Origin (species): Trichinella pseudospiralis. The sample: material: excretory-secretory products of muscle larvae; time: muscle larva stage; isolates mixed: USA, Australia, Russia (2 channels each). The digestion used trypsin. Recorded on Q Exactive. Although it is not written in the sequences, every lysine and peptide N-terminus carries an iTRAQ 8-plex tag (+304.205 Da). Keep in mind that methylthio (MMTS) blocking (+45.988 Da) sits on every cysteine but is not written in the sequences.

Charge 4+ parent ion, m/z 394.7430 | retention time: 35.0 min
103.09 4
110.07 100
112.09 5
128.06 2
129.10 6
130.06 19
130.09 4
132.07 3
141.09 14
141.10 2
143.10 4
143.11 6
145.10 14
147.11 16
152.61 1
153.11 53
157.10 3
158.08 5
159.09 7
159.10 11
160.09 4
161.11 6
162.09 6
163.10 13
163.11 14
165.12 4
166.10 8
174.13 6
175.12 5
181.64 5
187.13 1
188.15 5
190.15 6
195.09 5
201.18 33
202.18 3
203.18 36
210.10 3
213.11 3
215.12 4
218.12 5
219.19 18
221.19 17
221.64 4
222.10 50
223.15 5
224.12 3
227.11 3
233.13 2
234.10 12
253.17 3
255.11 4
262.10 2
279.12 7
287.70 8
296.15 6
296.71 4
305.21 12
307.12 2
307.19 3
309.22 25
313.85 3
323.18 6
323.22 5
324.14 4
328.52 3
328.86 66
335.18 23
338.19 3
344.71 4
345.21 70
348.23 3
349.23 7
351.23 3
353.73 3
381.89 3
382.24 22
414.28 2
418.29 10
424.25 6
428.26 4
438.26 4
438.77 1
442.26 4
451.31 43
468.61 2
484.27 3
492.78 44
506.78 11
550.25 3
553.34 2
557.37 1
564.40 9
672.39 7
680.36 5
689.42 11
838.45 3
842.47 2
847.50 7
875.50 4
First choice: IRDWHLK
Est. probability: 99%
Calculated monoisotopic mass: 1574.9507 Da | Mass error: -4.9 ppm | Explained intensity: 33% | Observed mass: 1574.943 Da
Explained peaks: 110.07 H immonium; 112.09 R-NH3 immonium; 159.09 W immonium; 287.70 b2^2; 338.19 b5^3; 345.21 b3^2; 351.23 y3^2; 418.29 b1; 438.26 b4^2; 451.31 y1; 492.78 y5-H2O^2; 506.78 b5^2; 557.37 b2-NH3; 564.40 y2; 672.39 b3-NH3; 689.42 b3; 847.50 a4; 875.50 b4